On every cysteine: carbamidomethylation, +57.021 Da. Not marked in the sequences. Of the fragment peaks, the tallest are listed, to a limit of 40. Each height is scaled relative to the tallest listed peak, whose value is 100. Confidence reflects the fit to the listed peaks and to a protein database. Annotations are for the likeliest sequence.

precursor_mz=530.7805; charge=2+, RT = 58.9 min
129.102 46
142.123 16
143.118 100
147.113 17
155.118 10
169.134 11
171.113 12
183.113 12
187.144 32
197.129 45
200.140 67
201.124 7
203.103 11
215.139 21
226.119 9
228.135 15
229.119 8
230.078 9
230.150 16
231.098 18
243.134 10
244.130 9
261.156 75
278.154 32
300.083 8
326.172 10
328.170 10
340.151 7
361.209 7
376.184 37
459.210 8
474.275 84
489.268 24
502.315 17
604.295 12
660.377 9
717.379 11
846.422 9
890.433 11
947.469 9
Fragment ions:
129.102 y1-H2O
147.113 y1
187.144 a2
197.129 b2-H2O
215.139 b2
244.130 y2-H2O
326.172 b3-H2O
376.184 y3
459.210 internal TELD
489.268 y4
604.295 y5
717.379 y6
846.422 y7
947.469 y8
Best match: ITELDLNDK
Conf.: high, 98%
Other candidates: none in contention
Modified residues: none | Chemical formula: C45H77N11O18 | Theoretical neutral mass: 1059.5448 Da | Precursor error: +1.5 ppm | Matched intensity: 33% | Backbone bonds with an ion: 7 of 8 | Organism: Fusobacterium nucleatum | Precursor neutral mass: 1059.546 Da

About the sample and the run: Sample species: Fusobacterium nucleatum subsp. nucleatum ATCC 23726. Sample details: strain: ATCC 23726; material: cells; genome: NZ_CP028109.1. Peptides were produced with trypsin as the protease. These are HCD spectra acquired on Orbitrap Fusion.